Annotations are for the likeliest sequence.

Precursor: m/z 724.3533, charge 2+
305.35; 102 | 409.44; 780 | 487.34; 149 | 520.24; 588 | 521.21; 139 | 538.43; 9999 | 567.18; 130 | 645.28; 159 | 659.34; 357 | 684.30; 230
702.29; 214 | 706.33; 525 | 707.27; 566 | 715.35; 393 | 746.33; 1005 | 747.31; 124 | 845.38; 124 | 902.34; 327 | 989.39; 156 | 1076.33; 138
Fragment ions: {"y4": 487.34, "y6": 659.34, "y7": 746.33, "y9": 902.34, "y11++": 538.43, "b7": 702.29, "b7-H2O": 684.30, "prec-H2O++": 715.35, "y7 isotope": 747.31}
What it could be:
1) ELESSGVSGDALQR [99%]
Mods: none | Formula: C58H98N18O25 | Calculated mass: 1446.6951 Da | Intensity explained: 79% | Bonds covered: 5 of 13 | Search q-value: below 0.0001 | Stretches of unproven order: E1-E3, G6-V7, G9-D10, A11-R14

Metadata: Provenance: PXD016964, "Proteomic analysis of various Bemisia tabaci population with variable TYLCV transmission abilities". The origin of the sample is Bemisia tabaci. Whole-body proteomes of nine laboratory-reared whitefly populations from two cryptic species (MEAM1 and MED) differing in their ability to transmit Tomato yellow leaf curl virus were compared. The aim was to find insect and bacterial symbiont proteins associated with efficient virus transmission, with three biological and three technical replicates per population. Recorded for this sample: material: whole adult insects; medium: cotton seedlings. Digested with trypsin. MS used: LTQ Orbitrap Velos. Low-resolution MS/MS; allow 0.5 m/z on fragment masses.